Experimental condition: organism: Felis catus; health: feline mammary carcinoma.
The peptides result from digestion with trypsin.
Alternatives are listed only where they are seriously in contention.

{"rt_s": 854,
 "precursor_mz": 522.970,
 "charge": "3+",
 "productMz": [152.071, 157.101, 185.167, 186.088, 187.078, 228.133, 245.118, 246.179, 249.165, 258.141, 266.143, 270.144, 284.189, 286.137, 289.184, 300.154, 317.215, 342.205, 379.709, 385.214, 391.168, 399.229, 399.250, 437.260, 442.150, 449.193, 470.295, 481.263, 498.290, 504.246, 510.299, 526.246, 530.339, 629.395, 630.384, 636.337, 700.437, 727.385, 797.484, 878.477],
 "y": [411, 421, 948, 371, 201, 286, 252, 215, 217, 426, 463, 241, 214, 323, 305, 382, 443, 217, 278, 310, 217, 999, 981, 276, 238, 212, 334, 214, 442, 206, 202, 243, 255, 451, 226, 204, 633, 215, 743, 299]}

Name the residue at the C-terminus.
It is lysine (K).

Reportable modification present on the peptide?
Negative.

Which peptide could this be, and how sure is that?
- VLDAVQGSPAVNVAVK - very high

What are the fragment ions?
246.179 y2 +VK, 317.215 y3 +A, 530.339 y5 +NV, 629.395 y6 +V, 700.437 y7 +A, 797.484 y8 +P, 399.250 y8++, 399.229 b4, 498.290 b5 +V, 342.205 y7-NH3++, 185.167 a2, 470.295 a5, 186.088 int. QG, 228.133 int. VQ, 286.137 int. DAV, 300.154 int. LDA